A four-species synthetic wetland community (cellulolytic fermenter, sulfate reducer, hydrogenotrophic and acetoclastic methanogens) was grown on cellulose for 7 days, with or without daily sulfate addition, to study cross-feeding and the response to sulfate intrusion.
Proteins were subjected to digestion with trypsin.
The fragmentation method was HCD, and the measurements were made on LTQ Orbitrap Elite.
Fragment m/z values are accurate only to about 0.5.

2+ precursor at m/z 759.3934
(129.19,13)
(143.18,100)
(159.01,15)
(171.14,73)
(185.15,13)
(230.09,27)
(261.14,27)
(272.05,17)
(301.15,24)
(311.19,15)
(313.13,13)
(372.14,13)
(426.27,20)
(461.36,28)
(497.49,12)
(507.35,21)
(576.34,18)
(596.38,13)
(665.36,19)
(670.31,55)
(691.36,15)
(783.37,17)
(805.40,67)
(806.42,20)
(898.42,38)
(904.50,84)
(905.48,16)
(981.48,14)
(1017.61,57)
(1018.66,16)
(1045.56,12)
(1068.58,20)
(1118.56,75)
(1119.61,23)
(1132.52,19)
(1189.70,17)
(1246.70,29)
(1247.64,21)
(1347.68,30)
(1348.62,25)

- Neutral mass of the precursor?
  The m/z less the proton mass (1.00728), all multiplied by 2, is 1516.772 Da.

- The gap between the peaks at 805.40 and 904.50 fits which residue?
  The residue mass of valine (V) is 99.07, which matches the gap of 99.10.

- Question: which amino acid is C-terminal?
  K = lysine.

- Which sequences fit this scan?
  AVTGATLVNDDSLNK
Match confidence: 0.99

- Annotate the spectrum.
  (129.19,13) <y1-H2O>
(143.18,100) <a2>
(159.01,15) <unassigned>
(171.14,73) <b2>
(185.15,13) <unassigned>
(230.09,27) <unassigned>
(261.14,27) <y2>
(272.05,17) <b3>
(301.15,24) <a4>
(311.19,15) <b4-H2O>
(313.13,13) <unassigned>
(372.14,13) <unassigned>
(426.27,20) <unassigned>
(461.36,28) <y4>
(497.49,12) <unassigned>
(507.35,21) <unassigned>
(576.34,18) <y5>
(596.38,13) <b7-H2O>
(665.36,19) <y13-H2O++>
(670.31,55) <unassigned>
(691.36,15) <y6>
(783.37,17) <unassigned>
(805.40,67) <y7>
(806.42,20) <y7 isotope>
(898.42,38) <unassigned>
(904.50,84) <y8>
(905.48,16) <y8 isotope>
(981.48,14) <unassigned>
(1017.61,57) <y9>
(1018.66,16) <y9 isotope>
(1045.56,12) <unassigned>
(1068.58,20) <unassigned>
(1118.56,75) <y10>
(1119.61,23) <y10 isotope>
(1132.52,19) <unassigned>
(1189.70,17) <y11>
(1246.70,29) <y12>
(1247.64,21) <y12 isotope>
(1347.68,30) <y13>
(1348.62,25) <y13 isotope>